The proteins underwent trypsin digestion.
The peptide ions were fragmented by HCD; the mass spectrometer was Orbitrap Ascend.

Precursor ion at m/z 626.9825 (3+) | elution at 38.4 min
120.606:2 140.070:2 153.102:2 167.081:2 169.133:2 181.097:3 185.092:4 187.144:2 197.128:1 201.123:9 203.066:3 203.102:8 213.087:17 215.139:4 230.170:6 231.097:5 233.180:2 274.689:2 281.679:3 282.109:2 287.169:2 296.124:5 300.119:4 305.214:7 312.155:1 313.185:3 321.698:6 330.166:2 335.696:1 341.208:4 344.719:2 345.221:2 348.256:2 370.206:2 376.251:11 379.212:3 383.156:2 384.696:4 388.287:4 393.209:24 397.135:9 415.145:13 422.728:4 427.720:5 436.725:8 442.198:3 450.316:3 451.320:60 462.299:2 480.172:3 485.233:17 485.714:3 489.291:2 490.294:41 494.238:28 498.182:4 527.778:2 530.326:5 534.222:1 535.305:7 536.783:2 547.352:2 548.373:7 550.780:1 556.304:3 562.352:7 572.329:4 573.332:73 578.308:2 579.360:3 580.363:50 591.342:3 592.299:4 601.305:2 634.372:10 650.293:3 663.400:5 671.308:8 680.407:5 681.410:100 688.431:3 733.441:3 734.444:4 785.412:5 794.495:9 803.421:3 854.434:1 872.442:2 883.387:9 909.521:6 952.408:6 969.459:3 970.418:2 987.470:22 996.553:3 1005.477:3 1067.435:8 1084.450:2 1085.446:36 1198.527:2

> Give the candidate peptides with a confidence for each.
1. (+304.21)-ANT(+79.97)PDSDITEK(+304.21) (0.99)

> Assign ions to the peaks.
185.092 -> internal PD-CO, 187.144 -> internal IT-CO, 197.128 -> internal IT-H2O, 203.066 -> internal DS, 203.102 -> internal TE-CO, 213.087 -> internal PD, 215.139 -> internal IT, 231.097 -> internal TE, 281.679 -> y2-H2O++, 282.109 -> internal PDS-H2O, 300.119 -> internal PDS, 305.214 -> cleaved tag, 312.155 -> internal DIT-H2O, 330.166 -> internal DIT, 341.208 -> y3++, 348.256 -> a1, 376.251 -> b1, 415.145 -> internal PDSD, 451.320 -> y1, 462.299 -> a2, 490.294 -> b2, 562.352 -> y2-H2O, 573.332 -> b3-H3PO4, 580.363 -> y2, 663.400 -> y3-H2O, 671.308 -> b3, 681.410 -> y3, 785.412 -> b5-H3PO4, 794.495 -> y4, 872.442 -> b6-H3PO4, 883.387 -> b5, 909.521 -> y5, 952.408 -> b6-H2O, 970.418 -> b6, 987.470 -> b7-H3PO4, 996.553 -> y6, 1067.435 -> b7-H2O, 1085.446 -> b7, 1198.527 -> b8

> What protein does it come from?
SWI/SNF-related matrix-associated actin-dependent regulator of chromatin subfamily A containing DEAD/H box 1 (SMARCAD1, Q9H4L7), residues 52 to 62.

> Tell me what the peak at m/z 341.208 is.
m/z 341.208, ion y3++, the last 3 residues (TEK), charge 2+.

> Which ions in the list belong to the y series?
y1, y2, y3, y4, y5 and y6.